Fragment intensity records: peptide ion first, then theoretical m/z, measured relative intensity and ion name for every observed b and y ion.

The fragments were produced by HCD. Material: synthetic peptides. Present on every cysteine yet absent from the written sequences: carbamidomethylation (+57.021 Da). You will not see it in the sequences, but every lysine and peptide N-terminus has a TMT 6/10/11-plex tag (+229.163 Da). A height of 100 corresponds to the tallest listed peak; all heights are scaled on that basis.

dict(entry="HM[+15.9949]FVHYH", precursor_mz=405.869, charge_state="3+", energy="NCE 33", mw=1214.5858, mz_values=np.array([156.077,184.118,228.603,257.636,278.137,319.140,331.170,351.672,367.229,380.704,449.234,456.199,514.265,555.267,661.333,702.336,760.401]), intensity_values=np.array([89,25,12,42,5,50,17,2,100,3,5,25,20,10,14,5,15]), ann=["y1","b1++","y3++","b2++","y4++","y2","b3++","y5++","b1","b4++","b5++","y3","b2","y4","b3","y5","b4"])

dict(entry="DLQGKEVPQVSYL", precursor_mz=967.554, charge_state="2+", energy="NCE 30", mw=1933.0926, mz_values=np.array([295.165,345.197,382.197,458.281,481.266,565.335,586.340,609.324,614.869,643.361,663.395,706.377,727.424,776.959,805.445,820.475,902.006,1000.619,1129.662,1228.730,1348.767,1453.842,1589.910]), intensity_values=np.array([8,22,1,8,3,36,11,1,93,3,10,48,94,100,5,76,30,6,22,48,3,2,2]), ann=["y2","b1","y3","b2","y4","b6++","b3","y5","b7++","b4","b8++","y6","b9++","b10++","y7","b11++","b12++","b5","b6","b7","y10","b9","y12"])

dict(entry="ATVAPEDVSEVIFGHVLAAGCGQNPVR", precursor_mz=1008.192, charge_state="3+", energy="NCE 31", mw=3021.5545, mz_values=np.array([175.119,301.207,402.255,572.361,689.854,791.899,830.394,887.415,891.467,897.975,913.483,941.001,958.452,997.543,1012.551,1029.489,1033.062,1068.581,1142.573,1228.626,1241.642,1327.694,1378.701,1435.722,1582.791,1644.868]), intensity_values=np.array([16,8,10,44,30,16,8,28,72,12,32,94,42,70,12,58,38,36,100,12,32,34,14,48,18,12]), ann=["y1","b1","b2","b4","y13++","y15++","y7","y8","b15++","y17++","b7","b16++","y9","b17++","b8","y10","b18++","b19++","y11","b10","y12","b11","y13","y14","y15","b14"])

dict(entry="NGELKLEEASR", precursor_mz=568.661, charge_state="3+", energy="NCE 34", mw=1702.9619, mz_values=np.array([175.119,262.151,333.188,344.213,401.235,462.231,500.813,530.277,531.311,557.355,587.853,591.273,621.877,643.361,680.885,686.398,704.357,721.916,765.432]), intensity_values=np.array([66,5,60,18,5,33,59,31,10,43,46,8,81,9,28,100,10,51,75]), ann=["y1","y2","y3","b1","b2","y4","b5++","b3","y7++","b6++","y8++","y5","b7++","b4","y10++","b8++","y6","b9++","b10++"])